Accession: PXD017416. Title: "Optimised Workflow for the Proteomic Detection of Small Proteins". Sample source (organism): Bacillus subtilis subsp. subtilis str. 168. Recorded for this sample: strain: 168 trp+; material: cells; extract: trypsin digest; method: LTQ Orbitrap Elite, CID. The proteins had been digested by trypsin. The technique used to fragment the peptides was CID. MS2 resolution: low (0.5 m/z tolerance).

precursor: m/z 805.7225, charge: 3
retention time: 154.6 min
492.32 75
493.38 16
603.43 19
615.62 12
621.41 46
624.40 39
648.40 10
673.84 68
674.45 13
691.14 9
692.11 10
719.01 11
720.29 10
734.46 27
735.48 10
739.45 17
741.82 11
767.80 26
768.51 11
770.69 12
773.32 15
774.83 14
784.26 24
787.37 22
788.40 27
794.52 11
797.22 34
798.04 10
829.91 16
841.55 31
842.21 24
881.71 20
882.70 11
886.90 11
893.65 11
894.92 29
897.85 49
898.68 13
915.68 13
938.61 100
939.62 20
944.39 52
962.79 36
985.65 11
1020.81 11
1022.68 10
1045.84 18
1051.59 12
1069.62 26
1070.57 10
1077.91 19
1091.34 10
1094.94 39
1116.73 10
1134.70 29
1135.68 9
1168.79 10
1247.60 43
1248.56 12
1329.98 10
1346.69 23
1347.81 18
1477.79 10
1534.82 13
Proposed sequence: [Carbamidomethyl]-GISEEEATEMIVMGFIEPFTK
Conf.: 0.55
Competing matches: none close
Precursor neutral mass: 2414.146 Da
Fragment annotation:
* 492.32 = y4
* 493.38 = y4 iso1
* 603.43 = y5-H2O
* 621.41 = y5
* 624.40 = b11++
* 673.84 = b12++
* 734.46 = y6
* 735.48 = y6 iso1
* 739.45 = b13++
* 773.32 = b7
* 841.55 = b15++
* 897.85 = b16++
* 938.61 = y8
* 939.62 = y8 iso1
* 962.79 = b17++
* 1069.62 = y9
* 1070.57 = y9 iso1
* 1094.94 = y19++
* 1168.79 = y10
* 1247.60 = b11
* 1248.56 = b11 iso1
* 1346.69 = b12
* 1347.81 = b12 iso1
* 1477.79 = b13
* 1534.82 = b14